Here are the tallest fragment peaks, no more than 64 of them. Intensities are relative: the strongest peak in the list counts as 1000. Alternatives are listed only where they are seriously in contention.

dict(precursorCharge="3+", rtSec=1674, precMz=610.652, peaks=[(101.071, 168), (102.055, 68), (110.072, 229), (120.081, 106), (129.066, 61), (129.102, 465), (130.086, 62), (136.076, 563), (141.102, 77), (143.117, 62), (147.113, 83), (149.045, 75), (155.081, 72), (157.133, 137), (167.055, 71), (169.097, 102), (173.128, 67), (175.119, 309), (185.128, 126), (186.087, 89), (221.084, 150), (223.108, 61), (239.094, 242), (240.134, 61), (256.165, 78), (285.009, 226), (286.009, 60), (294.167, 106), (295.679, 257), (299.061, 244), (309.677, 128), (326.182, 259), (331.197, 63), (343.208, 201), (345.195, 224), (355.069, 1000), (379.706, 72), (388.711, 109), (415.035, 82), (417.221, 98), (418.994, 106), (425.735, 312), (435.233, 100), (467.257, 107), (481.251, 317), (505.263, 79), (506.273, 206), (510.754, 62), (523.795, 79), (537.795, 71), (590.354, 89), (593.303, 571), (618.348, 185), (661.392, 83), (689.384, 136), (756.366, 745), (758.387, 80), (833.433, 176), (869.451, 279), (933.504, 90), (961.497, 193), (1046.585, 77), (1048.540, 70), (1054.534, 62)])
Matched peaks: [(175.119, "y1"), (343.208, "y3"), (506.273, "y4"), (593.303, "y5"), (756.366, "y6"), (869.451, "y7"), (435.233, "y7^2"), (1054.534, "y9"), (294.167, "b2"), (505.263, "b5"), (618.348, "b6"), (309.677, "b6^2"), (689.384, "b7"), (345.195, "b7^2"), (388.711, "b8^2"), (833.433, "b9"), (417.221, "b9^2"), (961.497, "b10"), (481.251, "b10^2"), (537.795, "b11^2"), (326.182, "y3-NH3"), (379.706, "b8-H2O^2"), (590.354, "a6"), (661.392, "a7"), (933.504, "a10"), (141.102, "internal-PA-CO"), (155.081, "internal-GP"), (157.133, "internal-LA-CO"), (169.097, "internal-PA"), (185.128, "internal-LA"), (186.087, "internal-GQ"), (101.071, "immonium Q"), (110.072, "immonium H"), (136.076, "immonium Y")]
Peptide matches:
1. HRGPGLASGQLYSYPAR, confident
Modified residues: none | Theoretical neutral mass: 1828.9333 Da | Intensity explained: 59% | Organism: Homo sapiens | Order taken from the database: H1-R2, G3-G5, P15-A16

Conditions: The sample comes from Homo sapiens. Peptides were produced with trypsin as the protease. Fragmentation technique: HCD.